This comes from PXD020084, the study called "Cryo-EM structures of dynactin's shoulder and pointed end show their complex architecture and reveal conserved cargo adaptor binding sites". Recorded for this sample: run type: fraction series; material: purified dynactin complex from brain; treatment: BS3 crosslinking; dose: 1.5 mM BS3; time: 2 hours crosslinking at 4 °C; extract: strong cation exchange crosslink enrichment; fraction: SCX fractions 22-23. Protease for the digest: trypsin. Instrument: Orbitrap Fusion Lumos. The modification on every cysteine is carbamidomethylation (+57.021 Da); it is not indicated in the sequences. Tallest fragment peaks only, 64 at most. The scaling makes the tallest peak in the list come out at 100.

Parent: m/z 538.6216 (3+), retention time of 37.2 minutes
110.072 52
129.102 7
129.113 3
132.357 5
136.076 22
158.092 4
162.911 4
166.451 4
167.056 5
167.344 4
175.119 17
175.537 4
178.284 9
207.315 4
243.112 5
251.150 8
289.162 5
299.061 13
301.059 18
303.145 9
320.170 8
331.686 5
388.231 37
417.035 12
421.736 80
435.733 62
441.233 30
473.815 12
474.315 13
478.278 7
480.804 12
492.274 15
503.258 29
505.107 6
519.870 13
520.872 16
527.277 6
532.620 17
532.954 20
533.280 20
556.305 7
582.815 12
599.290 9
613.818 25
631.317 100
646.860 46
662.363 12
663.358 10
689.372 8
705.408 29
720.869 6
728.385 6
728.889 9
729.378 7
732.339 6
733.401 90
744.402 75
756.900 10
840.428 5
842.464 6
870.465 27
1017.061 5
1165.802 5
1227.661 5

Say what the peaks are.
y(1) +R: 175.119
y(2) +N: 289.162
y(3) +V: 388.231
y(4) +D: 503.258
y(5) +Q: 631.317
y(6) +L: 744.402
y(7)^2+ +H: 441.233
y(9)^2+ +TA: 527.277
b(2) +YR: 320.170
b(5) +QLT: 662.363
b(5)^2+: 331.686
b(6) +A: 733.401
b(7) +H: 870.465
b(7)^2+: 435.733
b(8)^2+ +L: 492.274
b(9)^2+ +Q: 556.305
b(10)^2+ +D: 613.818
b(11)^2+ +V: 663.358
y(1)-NH3: 158.092
b(2)-NH3: 303.145
a(6): 705.408
a(7): 842.464
parent-H2O^3+: 532.620
int HL: 251.150
immonium H: 110.072
immonium R: 129.113
immonium Y: 136.076
parent-H2O^3+ M+1: 532.954

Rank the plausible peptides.
YRQLTAHLQDVNR (confident)

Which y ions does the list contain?
y1, y2, y3, y4, y5, y6, y7 and y9.

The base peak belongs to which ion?
Identity of m/z 631.317: y(5) - the last 5 residues (QDVNR), charge 1+.

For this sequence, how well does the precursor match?
By calculation the m/z is 538.6217, which means an error of -0.3 ppm.